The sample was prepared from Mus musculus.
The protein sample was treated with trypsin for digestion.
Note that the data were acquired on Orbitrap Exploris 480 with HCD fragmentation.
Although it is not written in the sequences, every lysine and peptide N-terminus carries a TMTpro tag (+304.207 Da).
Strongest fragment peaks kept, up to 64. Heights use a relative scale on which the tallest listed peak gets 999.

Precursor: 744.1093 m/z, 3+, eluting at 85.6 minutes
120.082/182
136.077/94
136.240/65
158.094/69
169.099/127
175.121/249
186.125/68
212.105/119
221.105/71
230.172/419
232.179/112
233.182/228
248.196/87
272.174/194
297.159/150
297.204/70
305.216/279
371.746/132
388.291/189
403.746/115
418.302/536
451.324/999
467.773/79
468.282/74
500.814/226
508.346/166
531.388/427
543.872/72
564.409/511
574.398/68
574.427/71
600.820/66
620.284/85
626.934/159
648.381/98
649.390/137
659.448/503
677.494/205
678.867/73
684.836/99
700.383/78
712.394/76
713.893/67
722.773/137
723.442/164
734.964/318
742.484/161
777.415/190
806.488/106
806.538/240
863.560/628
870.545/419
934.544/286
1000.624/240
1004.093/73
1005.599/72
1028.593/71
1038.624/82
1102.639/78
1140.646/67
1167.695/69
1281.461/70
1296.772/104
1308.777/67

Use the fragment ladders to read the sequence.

Taking the precursor at m/z 744.1093 with its charge of 3+, we get a neutral mass of 2229.306 Da.

y ions: C-terminus first, starting mass water plus a proton (19.018):
y1 451.324: +432.306 = K(+304.21)
y2 564.409: +113.085 = L/I
y3 677.494: +113.085 = L/I
y4 806.538: +129.044 = E
y5 863.560: +57.022 = G
y6 1000.624: +137.064 = H
y ion 1296.772: +296.148 = a gap of unknown composition
Mass difference, last y ion to MH+: 933.54 = a gap of unknown composition

Reading from the N-terminal end, the b series starts at a proton (1.007):
b1 418.302: +417.295 = L/I with the terminal +304.21
b2 531.388: +113.086 = L/I
b3 659.448: +128.060 = Q
b4 806.488: +147.040 = M(+15.99)
b5 934.544: +128.056 = Q
b7 1102.639: +168.095 = a gap consistent with A + P

Given the precursor mass, the b ion at 1102.639 and the y ion at 1000.624 break bonds that are 128.06 apart: Q

These singly charged ions give only part of the sequence: LLQM(+15.99)Q{168.095}QHGELLK. Leu and Ile weigh the same, so both are written L.

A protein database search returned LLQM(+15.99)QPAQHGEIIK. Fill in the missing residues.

168.095 = PA (calculated 168.090)
Its calculated mass is 2229.280 Da, and the precursor gives 2229.306.

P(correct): 99%
Peak assignments: y1+ at 451.324, y2+ at 564.409, y3+ at 677.494, y4+ at 806.538, y5+ at 863.560, y6+ at 1000.624, y6++ at 500.814, y9+ at 1296.772, b1+ at 418.302, b2+ at 531.388, b3+ at 659.448, b4+ at 806.488, b5+ at 934.544, b7+ at 1102.639, b11++ at 777.415, b4-CH4SO+ at 742.484, b5-CH4SO+ at 870.545, prec-CH4SO+++ at 722.773, internal PA at 169.099, internal QPA at 297.159, internal PAQHGE at 620.284, cleaved tag at 305.216